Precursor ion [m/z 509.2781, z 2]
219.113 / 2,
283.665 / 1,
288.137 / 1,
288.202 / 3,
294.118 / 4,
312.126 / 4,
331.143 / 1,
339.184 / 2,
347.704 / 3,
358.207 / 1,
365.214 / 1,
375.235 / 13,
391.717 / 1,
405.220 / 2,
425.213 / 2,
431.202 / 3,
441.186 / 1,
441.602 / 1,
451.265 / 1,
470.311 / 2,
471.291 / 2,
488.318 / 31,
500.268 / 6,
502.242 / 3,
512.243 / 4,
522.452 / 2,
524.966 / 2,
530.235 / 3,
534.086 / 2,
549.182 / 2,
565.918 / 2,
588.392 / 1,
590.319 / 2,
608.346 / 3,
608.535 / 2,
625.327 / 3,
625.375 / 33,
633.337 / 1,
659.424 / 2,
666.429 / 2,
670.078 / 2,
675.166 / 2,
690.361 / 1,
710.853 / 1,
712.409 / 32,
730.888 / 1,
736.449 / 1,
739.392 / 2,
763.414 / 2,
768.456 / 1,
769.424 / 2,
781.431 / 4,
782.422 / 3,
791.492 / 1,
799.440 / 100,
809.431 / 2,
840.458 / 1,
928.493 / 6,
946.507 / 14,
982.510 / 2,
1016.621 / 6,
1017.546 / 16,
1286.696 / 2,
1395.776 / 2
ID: AFSSHISLR
Match probability: 99%
Formula: C45H72N14O13
Intensity explained: 77%
Cleavages seen: 7 of 8
Protein match: Zinc finger protein 998 (Zfp998, K7N769)
Protein positions: 279-287
Organism: Mus musculus
Measured neutral mass: 1016.542 Da
Annotation:
219.113 / 2 (b2),
283.665 / 1 (?),
288.137 / 1 (b3-H2O),
288.202 / 3 (y2),
294.118 / 4 (?),
312.126 / 4 (?),
331.143 / 1 (?),
339.184 / 2 (?),
347.704 / 3 (y6-H2O^2),
358.207 / 1 (y3-NH3),
365.214 / 1 (?),
375.235 / 13 (y3),
391.717 / 1 (?),
405.220 / 2 (?),
425.213 / 2 (int. SSHI),
431.202 / 3 (?),
441.186 / 1 (?),
441.602 / 1 (?),
451.265 / 1 (int. HISL),
470.311 / 2 (y4-H2O),
471.291 / 2 (y4-NH3),
488.318 / 31 (y4),
500.268 / 6 (parent-H2O^2),
502.242 / 3 (a5),
512.243 / 4 (?),
522.452 / 2 (?),
524.966 / 2 (?),
530.235 / 3 (b5),
534.086 / 2 (?),
549.182 / 2 (?),
565.918 / 2 (?),
588.392 / 1 (?),
590.319 / 2 (?),
608.346 / 3 (y5-NH3),
608.535 / 2 (?),
625.327 / 3 (?),
625.375 / 33 (y5),
633.337 / 1 (?),
659.424 / 2 (?),
666.429 / 2 (?),
670.078 / 2 (?),
675.166 / 2 (?),
690.361 / 1 (?),
710.853 / 1 (?),
712.409 / 32 (y6),
730.888 / 1 (?),
736.449 / 1 (?),
739.392 / 2 (?),
763.414 / 2 (?),
768.456 / 1 (?),
769.424 / 2 (?),
781.431 / 4 (y7-H2O),
782.422 / 3 (?),
791.492 / 1 (?),
799.440 / 100 (y7),
809.431 / 2 (?),
840.458 / 1 (?),
928.493 / 6 (y8-H2O),
946.507 / 14 (y8),
982.510 / 2 (?),
1016.621 / 6 (?),
1017.546 / 16 (parent),
1286.696 / 2 (?),
1395.776 / 2 (?)

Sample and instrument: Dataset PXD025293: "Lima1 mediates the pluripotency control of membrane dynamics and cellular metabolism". Organism of origin: Mus musculus. Sample conditions: treatment: proximity-dependent biotinylation of Lima1 interactors; extract: anti-biotin antibody enrichment of biotinylated peptides. Proteolytic enzyme: trypsin. Source instrument: timsTOF Pro. Fragment m/z values are singly charged equivalents where a charge could be assigned, and as recorded otherwise.